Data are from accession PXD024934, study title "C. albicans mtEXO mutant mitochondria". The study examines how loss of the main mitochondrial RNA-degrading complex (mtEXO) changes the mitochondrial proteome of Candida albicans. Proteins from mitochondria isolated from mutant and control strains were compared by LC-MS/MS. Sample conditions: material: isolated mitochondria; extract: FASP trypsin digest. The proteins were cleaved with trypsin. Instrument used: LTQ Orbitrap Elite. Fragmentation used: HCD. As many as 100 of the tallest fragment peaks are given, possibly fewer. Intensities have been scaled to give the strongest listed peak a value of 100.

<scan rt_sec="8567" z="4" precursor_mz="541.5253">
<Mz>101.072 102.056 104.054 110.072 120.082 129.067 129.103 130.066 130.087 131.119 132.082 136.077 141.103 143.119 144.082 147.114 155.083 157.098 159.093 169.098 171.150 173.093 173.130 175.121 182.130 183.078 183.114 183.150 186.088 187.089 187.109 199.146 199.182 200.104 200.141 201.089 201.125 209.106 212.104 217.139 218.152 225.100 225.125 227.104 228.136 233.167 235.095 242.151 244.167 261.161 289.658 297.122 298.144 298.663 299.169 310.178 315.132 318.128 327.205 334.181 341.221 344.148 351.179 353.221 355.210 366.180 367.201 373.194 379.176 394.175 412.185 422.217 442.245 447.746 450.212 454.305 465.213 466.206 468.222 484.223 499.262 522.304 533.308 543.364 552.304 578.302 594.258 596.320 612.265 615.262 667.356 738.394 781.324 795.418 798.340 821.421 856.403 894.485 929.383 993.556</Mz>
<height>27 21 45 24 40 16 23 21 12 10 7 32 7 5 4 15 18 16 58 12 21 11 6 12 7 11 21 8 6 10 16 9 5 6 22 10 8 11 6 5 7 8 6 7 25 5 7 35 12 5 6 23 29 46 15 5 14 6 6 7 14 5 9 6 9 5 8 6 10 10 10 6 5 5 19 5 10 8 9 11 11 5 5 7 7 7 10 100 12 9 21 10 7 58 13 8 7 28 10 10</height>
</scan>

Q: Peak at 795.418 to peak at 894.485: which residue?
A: Delta = 99.067; match: valine (V) (residue mass 99.068).

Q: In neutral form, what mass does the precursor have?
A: By the relation M = (m/z − 1.00728) × 4, M is 2162.072 Da.

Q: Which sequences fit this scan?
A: EANPAEWMLQVVGAAPGSHAK [0.99]

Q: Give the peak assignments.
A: 101.07: imm Q; 102.06: a1; 104.05: imm M; 110.07: imm H; 129.07: internal GA; 129.10: y1-H2O; 130.09: y1-NH3; 141.10: internal PA-CO; 147.11: y1; 155.08: internal PG; 157.10: internal VG; 159.09: imm W; 169.10: internal PA; 171.15: internal VV-CO; 173.09: a2; 183.08: b2-H2O; 186.09: internal AN; 199.15: internal VV; 200.10: internal GAA; 200.14: y2-H2O; 201.09: b2; 201.13: y2-NH3; 209.11: internal HA; 212.10: internal NP; 218.15: y2; 225.10: internal SH; 228.14: internal QV; 242.15: internal LQ; 289.66: y6-H2O²⁺; 297.12: b3-H2O; 298.14: internal PAE; 298.66: y6²⁺; 315.13: b3; 318.13: internal WM; 327.21: internal QVV; 334.18: y7²⁺; 341.22: internal LQV; 355.21: y3; 373.19: internal MLQ; 379.18: internal PGSH; 394.18: b4-H2O; 412.19: b4; 442.25: y4; 447.75: y10²⁺; 450.21: internal PGSHA; 465.21: b5-H2O; 484.22: internal PAEW; 499.26: y5; 552.30: y12-H2O²⁺; 578.30: y6-H2O; 594.26: b6-H2O; 596.32: y6; 612.27: b6; 615.26: internal PAEWM; 667.36: y7; 738.39: y8; 781.32: b7-NH3; 795.42: y9; 798.34: b7; 894.49: y10; 929.38: b8; 993.56: y11

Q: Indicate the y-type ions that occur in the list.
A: y1, y2, y3, y4, y5, y6, y7, y8, y9, y10 and y11.

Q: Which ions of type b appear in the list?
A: b2, b3, b4, b6, b7 and b8.

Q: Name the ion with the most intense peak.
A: It is y6 at m/z 596.320: the last 6 residues (PGSHAK), charge 1+.

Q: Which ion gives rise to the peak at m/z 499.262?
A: m/z 499.262 corresponds to y5, i.e. the last 5 residues (GSHAK), charge 1+.